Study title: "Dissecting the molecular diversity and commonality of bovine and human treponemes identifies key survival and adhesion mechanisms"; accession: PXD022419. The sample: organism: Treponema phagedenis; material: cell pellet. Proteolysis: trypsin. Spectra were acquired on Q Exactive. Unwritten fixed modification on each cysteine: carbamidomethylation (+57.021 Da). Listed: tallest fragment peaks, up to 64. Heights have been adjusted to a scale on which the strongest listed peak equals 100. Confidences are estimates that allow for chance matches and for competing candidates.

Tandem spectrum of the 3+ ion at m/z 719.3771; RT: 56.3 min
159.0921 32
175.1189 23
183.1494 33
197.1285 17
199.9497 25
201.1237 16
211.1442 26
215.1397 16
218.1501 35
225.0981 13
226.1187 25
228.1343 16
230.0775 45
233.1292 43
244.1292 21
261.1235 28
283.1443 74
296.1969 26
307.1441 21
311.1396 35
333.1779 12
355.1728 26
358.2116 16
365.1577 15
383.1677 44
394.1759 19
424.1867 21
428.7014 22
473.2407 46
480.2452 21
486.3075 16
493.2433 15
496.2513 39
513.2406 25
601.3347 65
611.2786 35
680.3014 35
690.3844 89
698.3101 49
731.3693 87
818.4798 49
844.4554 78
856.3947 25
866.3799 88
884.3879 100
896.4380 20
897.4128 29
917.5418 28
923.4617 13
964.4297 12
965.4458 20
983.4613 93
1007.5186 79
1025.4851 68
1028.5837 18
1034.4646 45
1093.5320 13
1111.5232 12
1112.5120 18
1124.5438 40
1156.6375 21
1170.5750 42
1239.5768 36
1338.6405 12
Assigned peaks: y2 at 218.1501, y3 at 333.1779, y4 at 480.2452, y6 at 690.3844, y7 at 818.4798, y8 at 917.5418, b4 at 383.1677, b5 at 496.2513, b6 at 611.2786, b7 at 698.3101, b8 at 884.3879, b9 at 983.4613, b10 at 1111.5232, b11 at 1239.5768, b12 at 1338.6405, y2-NH3 at 201.1237, y9-NH3 at 1028.5837, y10-NH3 at 1156.6375, b4-H2O at 365.1577, b7-H2O at 680.3014, b8-H2O at 866.3799, b9-H2O at 965.4458, a4 at 355.1728, a8 at 856.3947, int(PI-CO) at 183.1494, int(PI) at 211.1442, int(SH) at 225.0981, int(VQ) at 228.1343, int(DK) at 244.1292, int(PIF) at 358.2116, int(PIFD) at 473.2407, int(KPIF) at 486.3075, int(PIFDK) at 601.3347, immonium W at 159.0921
Sequence: SASHIDSWVQQVKPIFDKA 99%
Molecular formula: C98H150N26O29
Explained intensity: 54%
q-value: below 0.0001
Protein match: Flavodoxin (FUT82_06030, A0A0B7GVF8)
Residues: 147-165
Measured neutral mass: 2155.109 Da